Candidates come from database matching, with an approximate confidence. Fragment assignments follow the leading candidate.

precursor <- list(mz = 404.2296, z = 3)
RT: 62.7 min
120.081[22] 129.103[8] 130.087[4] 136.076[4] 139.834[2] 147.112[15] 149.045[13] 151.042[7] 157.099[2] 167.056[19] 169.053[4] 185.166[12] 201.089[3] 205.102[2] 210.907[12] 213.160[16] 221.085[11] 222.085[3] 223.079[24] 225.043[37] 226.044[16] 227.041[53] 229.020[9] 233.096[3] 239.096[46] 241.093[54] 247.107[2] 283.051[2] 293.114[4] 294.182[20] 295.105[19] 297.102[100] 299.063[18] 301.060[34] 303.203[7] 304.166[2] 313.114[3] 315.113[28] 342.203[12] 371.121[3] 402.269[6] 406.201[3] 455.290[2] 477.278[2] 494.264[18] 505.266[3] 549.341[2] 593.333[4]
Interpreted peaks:
| m/z | ion |
|---|---|
| 120.08 | immonium F |
| 129.10 | y1-H2O+ |
| 130.09 | y1-NH3+ |
| 136.08 | immonium Y |
| 147.11 | y1+ |
| 185.17 | a2+ |
| 213.16 | b2+ |
| 294.18 | y2+ |
| 342.20 | b3+ |
| 406.20 | y3-NH3+ |
| 494.26 | y4+ |
| 505.27 | b4+ |
| 593.33 | y5+ |
Hits: {"LVEYLVAEFK": "99%"}
Mods: none
Mass error: +2.0 ppm
From protein: Chaperone protein DnaK (dnaK, Q57AD7)
Position in protein: 231-240
Measured neutral mass: 1209.667 Da
Residues whose order the peaks leave open: L1-V2, A7-E8

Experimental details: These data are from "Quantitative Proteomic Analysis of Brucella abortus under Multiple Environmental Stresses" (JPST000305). The specimen is from Brucella abortus. Sample conditions: strain: 104-M; material: cells. Protease: trypsin. Instrument | Q Exactive.